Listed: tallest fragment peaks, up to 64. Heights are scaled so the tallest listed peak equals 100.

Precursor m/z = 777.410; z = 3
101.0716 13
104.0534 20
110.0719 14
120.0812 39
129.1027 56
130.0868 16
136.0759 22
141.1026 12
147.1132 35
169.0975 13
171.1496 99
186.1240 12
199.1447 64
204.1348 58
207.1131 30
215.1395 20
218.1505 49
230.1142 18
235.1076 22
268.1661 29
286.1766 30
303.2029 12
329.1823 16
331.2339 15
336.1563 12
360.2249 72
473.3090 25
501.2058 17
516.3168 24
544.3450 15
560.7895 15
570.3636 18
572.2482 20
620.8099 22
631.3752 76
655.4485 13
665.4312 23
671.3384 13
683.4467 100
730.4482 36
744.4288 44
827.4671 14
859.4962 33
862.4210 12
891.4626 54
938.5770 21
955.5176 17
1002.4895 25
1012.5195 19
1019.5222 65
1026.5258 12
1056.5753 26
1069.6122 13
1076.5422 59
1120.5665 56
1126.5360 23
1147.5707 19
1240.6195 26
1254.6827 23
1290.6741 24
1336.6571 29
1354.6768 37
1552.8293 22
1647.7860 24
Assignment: KLNTLLPTGMNAGC[Carbamidomethyl]EVSAIGVGK
Match probability: 99%
Next best: -
Modified residues: carbamidomethylation on C14; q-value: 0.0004; Protein: Ubiquitin-like 1-activating enzyme E1A (Tb09.211.3610, Q38DE8); Residues: 1116-1138; Measured neutral mass: 2329.208 Da
Peaks accounted for:
- y1 +K, 147.1132
- y2 +G, 204.1348
- y3 +V, 303.2029
- y4 +G, 360.2249
- y5 +I, 473.3090
- y6 +A, 544.3450
- y7 +S, 631.3752
- y8 +V, 730.4482
- y9 +E, 859.4962
- y10 +C[Carbamidomethyl], 1019.5222
- y11 +G, 1076.5422
- y12 +A, 1147.5707
- y17, 1647.7860
- b5, 570.3636
- b6 +L, 683.4467
- b9 +PTG, 938.5770
- b10 +M, 1069.6122
- b12 +NA, 1254.6827
- y1-H2O, 129.1027
- y1-NH3, 130.0868
- y2-H2O, 186.1240
- y3-NH3, 286.1766
- y10-NH3, 1002.4895
- b6-H2O, 665.4312
- a6, 655.4485
- int. TL, 215.1395
- int. LNT, 329.1823
- int. PTGMNA, 572.2482
- Imm-M, 104.0534

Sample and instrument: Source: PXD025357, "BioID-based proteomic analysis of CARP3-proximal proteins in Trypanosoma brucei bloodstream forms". Sample organism: Trypanosoma brucei. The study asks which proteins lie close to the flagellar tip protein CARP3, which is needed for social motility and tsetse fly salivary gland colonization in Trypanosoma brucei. The sample: material: cells; time: bloodstream form. The protein sample was treated with trypsin for digestion. Source instrument: Q Exactive. Charge deconvolution was applied to those fragments whose charge was readable.